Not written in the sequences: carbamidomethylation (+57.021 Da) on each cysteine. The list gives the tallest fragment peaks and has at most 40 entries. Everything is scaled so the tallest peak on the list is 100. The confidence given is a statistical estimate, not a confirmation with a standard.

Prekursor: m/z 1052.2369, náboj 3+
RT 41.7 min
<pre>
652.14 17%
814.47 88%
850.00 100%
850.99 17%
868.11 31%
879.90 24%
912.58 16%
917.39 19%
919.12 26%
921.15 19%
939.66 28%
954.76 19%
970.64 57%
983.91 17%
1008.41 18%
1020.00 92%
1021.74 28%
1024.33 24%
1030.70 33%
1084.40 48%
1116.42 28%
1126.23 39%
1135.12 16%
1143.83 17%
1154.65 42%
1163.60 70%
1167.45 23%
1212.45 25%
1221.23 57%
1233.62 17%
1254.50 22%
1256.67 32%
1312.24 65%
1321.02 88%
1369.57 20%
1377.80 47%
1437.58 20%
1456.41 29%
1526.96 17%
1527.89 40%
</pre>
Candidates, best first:
1. DATIIEADGTEVQIAPIDVQYQSAPLLKR (confidence 0.90)
Mods: none | Chemical formula: C139H228N36O47 | Theoretical neutral mass: 3153.6558 Da | Precursor error: +10.5 ppm | From protein: Zinc metalloprotease (C8U37_1099, A0A2T5IK96) | Residues: 141-169 | Species: Trichococcus patagoniensis | Neutral mass: 3153.689 Da | Order not shown by the fragments: D1-I4, Q13-I14, P16-D18, V19-Y21, Q22-R29
Labelled peaks: 652.14 y11 2+ | 814.47 y14 2+ | 850.00 y15 2+ | 912.58 y8 | 919.12 y25 3+ | 970.64 y17 2+ | 1020.00 y18 2+ | 1084.40 y19 2+ | 1116.42 b11 | 1135.12 y20 2+ | 1163.60 y21 2+ | 1221.23 y22 2+ | 1256.67 y23 2+ | 1321.02 y24 2+ | 1377.80 y25 2+ | 1456.41 b14 | 1527.89 b15

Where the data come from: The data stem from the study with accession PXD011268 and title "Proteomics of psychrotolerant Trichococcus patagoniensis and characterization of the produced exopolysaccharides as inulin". The material is from Trichococcus patagoniensis. Experimental condition: strain: DSM 18806T; material: cells; treatment: growth at 0 °C; extract: French press lysate, in-gel tryptic digest; fraction: gel slice c. Enzyme used for proteolysis: trypsin. The peptide ions were fragmented by CID; the mass spectrometer was LTQ Orbitrap. Expect fragment mass errors of up to 0.5 m/z.